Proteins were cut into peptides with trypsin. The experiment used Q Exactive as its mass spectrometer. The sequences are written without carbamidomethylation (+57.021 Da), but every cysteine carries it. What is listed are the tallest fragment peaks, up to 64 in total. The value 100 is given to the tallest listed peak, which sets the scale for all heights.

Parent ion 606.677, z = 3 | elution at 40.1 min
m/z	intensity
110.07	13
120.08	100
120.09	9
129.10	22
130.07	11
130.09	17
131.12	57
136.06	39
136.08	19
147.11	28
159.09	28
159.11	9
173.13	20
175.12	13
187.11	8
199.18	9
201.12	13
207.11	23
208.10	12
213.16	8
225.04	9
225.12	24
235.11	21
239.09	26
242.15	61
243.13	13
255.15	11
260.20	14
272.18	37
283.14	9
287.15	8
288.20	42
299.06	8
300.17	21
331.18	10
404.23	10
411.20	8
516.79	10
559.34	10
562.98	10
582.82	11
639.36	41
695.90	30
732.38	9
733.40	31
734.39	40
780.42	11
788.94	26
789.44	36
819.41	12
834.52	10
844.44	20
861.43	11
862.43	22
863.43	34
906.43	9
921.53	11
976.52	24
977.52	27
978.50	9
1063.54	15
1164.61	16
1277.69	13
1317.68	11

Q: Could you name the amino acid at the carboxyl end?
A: K = lysine.

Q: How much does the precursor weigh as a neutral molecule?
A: 1817.009 Da, obtained as 3 × (m/z − 1.00728).

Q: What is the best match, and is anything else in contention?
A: LQWLLDQSFKGEIIK - secure

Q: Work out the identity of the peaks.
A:
- 120.08: F immonium
- 129.10: y1-H2O
- 130.09: y1-NH3
- 147.11: y1
- 159.09: W immonium
- 225.12: b2-NH3
- 242.15: b2
- 260.20: y2
- 411.20: b3-NH3
- 516.79: y9-NH3^2
- 559.34: y5
- 582.82: y10^2
- 639.36: y11^2
- 695.90: y12^2
- 780.42: y13-NH3^2
- 788.94: y13^2
- 789.44: y13^2 13C
- 834.52: y7
- 921.53: y8
- 1164.61: y10
- 1277.69: y11

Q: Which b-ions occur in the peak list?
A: b2.

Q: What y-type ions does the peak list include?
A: y1, y2, y5, y7, y8, y10, y11, y12 and y13.